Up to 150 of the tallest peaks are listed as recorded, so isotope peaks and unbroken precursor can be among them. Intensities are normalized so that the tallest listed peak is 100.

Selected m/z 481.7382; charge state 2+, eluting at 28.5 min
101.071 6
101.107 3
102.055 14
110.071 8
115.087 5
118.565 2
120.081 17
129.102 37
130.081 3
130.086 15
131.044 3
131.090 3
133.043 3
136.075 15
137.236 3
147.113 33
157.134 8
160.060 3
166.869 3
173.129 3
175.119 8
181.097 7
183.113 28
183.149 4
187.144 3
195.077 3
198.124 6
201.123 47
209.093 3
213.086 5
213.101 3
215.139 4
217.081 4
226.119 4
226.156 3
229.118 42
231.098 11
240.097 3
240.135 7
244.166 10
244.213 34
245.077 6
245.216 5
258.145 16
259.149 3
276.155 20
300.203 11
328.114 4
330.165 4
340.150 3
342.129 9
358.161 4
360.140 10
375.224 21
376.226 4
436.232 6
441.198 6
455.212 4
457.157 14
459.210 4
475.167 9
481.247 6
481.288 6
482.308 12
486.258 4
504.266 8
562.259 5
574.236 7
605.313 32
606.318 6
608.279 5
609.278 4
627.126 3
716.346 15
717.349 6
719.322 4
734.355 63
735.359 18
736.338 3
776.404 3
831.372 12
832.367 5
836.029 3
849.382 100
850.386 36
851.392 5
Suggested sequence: LDETEVEK (firm, 99%)
Precursor error: +1.5 ppm
Backbone bonds with an ion: 7 of 7
From protein: Myosin heavy chain (EHI_110180, C4LU72)
Species: Entamoeba histolytica
Precursor neutral mass: 961.462 Da
Assignments:
- imm K, 101.107
- imm E, 102.055
- y1-H2O, 129.102
- y1-NH3, 130.086
- y1-NH3 M+1, 131.090
- y1, 147.113
- a2, 201.123
- internal ET-H2O, 213.086
- internal DE-CO, 217.081
- b2, 229.118
- internal ET, 231.098
- internal DE, 245.077
- y2-H2O, 258.145
- y2-H2O M+1, 259.149
- y2, 276.155
- a3, 330.165
- b3-H2O, 340.150
- internal ETE-H2O, 342.129
- b3, 358.161
- internal ETE, 360.140
- y3, 375.224
- y3 M+1, 376.226
- b4-H2O, 441.198
- b4, 459.210
- internal DETE, 475.167
- y4-H2O, 486.258
- y4, 504.266
- y5, 605.313
- y5 M+1, 606.318
- y6-H2O, 716.346
- y6-H2O M+1, 717.349
- y6, 734.355
- y6 M+1, 735.359
- y7-H2O, 831.372
- y7, 849.382
- y7 M+1, 850.386
- y7 M+2, 851.392

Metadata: Material from Entamoeba histolytica HM-1:IMSS was analysed. Proteolytic enzyme: trypsin. Mass spectrometer: Orbitrap Fusion Lumos.